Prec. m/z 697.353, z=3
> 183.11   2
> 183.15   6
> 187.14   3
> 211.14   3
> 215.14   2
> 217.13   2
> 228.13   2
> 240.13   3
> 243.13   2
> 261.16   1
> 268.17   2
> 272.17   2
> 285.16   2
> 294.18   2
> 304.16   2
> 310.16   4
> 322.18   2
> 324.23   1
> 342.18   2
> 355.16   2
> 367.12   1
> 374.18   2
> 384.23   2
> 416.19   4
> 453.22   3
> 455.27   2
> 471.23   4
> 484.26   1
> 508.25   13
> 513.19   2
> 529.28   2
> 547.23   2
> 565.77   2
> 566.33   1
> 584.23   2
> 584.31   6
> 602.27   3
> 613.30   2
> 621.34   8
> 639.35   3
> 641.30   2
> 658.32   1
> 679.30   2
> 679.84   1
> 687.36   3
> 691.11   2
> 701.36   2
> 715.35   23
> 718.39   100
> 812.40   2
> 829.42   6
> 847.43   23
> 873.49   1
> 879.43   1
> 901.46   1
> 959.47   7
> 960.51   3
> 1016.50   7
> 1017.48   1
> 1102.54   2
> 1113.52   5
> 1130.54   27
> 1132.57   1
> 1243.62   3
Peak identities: 183.15 = a2, 211.14 = b2, 215.14 = internal IE-28, 228.13 = internal NI, 243.13 = internal IE, 268.17 = internal PLG, 285.16 = internal GNI, 304.16 = y2, 324.23 = b3, 342.18 = internal PLM, 374.18 = internal LME, 416.19 = internal PFGN, 455.27 = b4, 471.23 = internal PLME, 508.25 = y4, 529.28 = internal PFGNI, 584.31 = b5, 602.27 = internal PLMEM, 621.34 = y5, 658.32 = internal PFGNIE, 679.84 = y12-17^2, 687.36 = a6, 701.36 = y6-17, 715.35 = b6, 718.39 = y6, 812.40 = b7, 829.42 = y7-18, 847.43 = y7, 959.47 = b8, 960.51 = y8, 1016.50 = b9, 1102.54 = a10, 1113.52 = b10-17, 1130.54 = b10, 1243.62 = b11
Rank 1: LPLMEMPFGNIEPLGFER
Estimated probability: 98%
Close rivals: none found
Modified residues: none; Chemical formula: C96H148N22O26S2; Calculated monoisotopic mass: 2089.0377 Da; Share of listed intensity explained: 84%; Backbone bonds with an ion: 14 of 17; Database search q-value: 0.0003; Protein match: SIT4-associating protein SAP190 (SAP190, P36123); Location: 463-480; Observed mass: 2089.037 Da; Residues the ladder does not order: L1-P2, G15-F16, E17-R18

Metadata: Taxon: Saccharomyces cerevisiae. Recorded for this sample: material: affinity pull-down eluate. Digestion of the proteins employed trypsin. Measured on Orbitrap Fusion Lumos. The software merged each recognised isotope cluster into one peak at charge 1.